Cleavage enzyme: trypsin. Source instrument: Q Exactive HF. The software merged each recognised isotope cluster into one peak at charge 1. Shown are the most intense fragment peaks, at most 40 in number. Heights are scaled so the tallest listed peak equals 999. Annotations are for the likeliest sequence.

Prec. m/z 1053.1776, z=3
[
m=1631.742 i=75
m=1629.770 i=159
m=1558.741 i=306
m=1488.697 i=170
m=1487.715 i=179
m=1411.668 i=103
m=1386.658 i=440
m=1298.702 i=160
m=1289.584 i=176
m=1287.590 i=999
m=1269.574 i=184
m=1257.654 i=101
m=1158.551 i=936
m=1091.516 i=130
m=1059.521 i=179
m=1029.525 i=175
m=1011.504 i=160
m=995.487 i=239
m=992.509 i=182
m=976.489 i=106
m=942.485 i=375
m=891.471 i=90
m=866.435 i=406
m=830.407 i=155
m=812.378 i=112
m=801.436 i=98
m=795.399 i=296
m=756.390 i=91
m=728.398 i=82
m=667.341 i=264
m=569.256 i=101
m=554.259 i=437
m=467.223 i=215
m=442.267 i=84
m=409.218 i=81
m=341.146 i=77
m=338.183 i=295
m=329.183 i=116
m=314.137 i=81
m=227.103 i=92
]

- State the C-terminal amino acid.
  The residue is arginine (R).

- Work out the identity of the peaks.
  y10 = 1287.590; y9 = 1158.551; y11 = 1386.658; y4 = 554.259; y7 = 866.435; b10 = 942.485; y13 = 1558.741; y6 = 795.399; y2 = 338.183; y5 = 667.341; y8 = 995.487; y3 = 467.223; y10-H2O = 1269.574; y12 = 1487.715; b11 = 1029.525; b11-H2O = 1011.504; y14 = 1629.770; b3 = 329.183; b15-H2O = 1411.668; PE internal = 227.103; b4 = 442.267; b8 = 728.398; SPE internal = 314.137

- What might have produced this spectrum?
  {"LSQLTGGADVSPESSVAATVEYEAQLSEYR": "99%"}

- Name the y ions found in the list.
  y2, y3, y4, y5, y6, y7, y8, y9, y10, y11, y12, y13 and y14.